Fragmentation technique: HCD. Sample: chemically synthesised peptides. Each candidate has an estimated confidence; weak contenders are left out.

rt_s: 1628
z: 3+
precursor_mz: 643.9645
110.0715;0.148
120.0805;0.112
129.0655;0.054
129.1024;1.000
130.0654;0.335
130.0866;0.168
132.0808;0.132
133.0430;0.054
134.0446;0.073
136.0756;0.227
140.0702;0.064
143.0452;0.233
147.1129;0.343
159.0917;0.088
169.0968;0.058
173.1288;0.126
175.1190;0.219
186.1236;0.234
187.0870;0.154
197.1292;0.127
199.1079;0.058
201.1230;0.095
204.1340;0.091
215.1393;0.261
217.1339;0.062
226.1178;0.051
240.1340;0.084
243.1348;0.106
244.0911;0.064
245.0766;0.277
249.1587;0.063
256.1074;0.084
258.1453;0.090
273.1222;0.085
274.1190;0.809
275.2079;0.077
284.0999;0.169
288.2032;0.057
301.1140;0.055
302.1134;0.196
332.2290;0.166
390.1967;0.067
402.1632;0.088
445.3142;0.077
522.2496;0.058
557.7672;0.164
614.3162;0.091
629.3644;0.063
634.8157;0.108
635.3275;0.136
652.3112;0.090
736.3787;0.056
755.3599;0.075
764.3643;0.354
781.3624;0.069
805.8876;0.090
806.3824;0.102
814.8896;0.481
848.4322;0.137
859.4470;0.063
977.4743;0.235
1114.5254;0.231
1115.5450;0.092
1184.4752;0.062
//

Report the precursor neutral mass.
Subtract 1.00728 from the m/z and multiply the result by 3: 1928.872 Da.

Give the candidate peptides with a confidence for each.
DWTGNELHEC(+57.02)NELGKK (confident)

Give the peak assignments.
147.1129 y1, 275.2079 y2, 332.2290 y3, 445.3142 y4, 848.4322 y7, 977.4743 y8, 1114.5254 y9, 557.7672 y9^2, 614.3162 y10^2, 764.3643 y13^2, 814.8896 y14^2, 302.1134 b2, 129.1024 y1-H2O, 130.0866 y1-NH3, 755.3599 y13-H2O^2, 805.8876 y14-H2O^2, 806.3824 y14-NH3^2, 284.0999 b2-H2O, 274.1190 a2, 186.1236 int(GK), 215.1393 int(EL-CO), 243.1348 int(EL), 244.0911 int(NE), 301.1140 int(GNE), 402.1632 int(TGNE), 110.0715 Imm-H, 133.0430 Imm-C(cam), 159.0917 Imm-W